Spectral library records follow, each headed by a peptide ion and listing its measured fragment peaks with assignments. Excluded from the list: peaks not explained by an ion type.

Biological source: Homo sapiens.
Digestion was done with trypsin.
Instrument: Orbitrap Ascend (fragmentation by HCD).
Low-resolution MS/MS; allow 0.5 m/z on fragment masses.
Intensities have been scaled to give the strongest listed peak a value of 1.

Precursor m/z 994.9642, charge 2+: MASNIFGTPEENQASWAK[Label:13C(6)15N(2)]
175.12 [0.10] [a2]
203.05 [0.14] [b2]
226.02 [0.07] [y2]
273.17 [0.06] [b3-NH3]
290.08 [0.08] [b3]
386.11 [0.27] [b4-H2O]
404.14 [0.14] [b4]
489.26 [0.22] [a5]
499.29 [0.21] [y4]
517.25 [0.25] [b5]
570.40 [0.15] [y5]
584.24 [0.09] [y10 2+]
647.29 [0.07] [b6-NH3]
664.40 [0.08] [b6]
698.33 [0.08] [y6]
812.47 [0.09] [y7]
941.48 [0.10] [y8]
1167.53 [1.00] [y10]
1268.54 [0.14] [y11]
1307.67 [0.14] [y12-H2O]
1325.58 [0.52] [y12]
1326.56 [0.08] [y12 isotope]
1454.71 [0.13] [y13-H2O]
1472.68 [0.81] [y13]
1585.72 [0.07] [y14]
Certainty: 0.99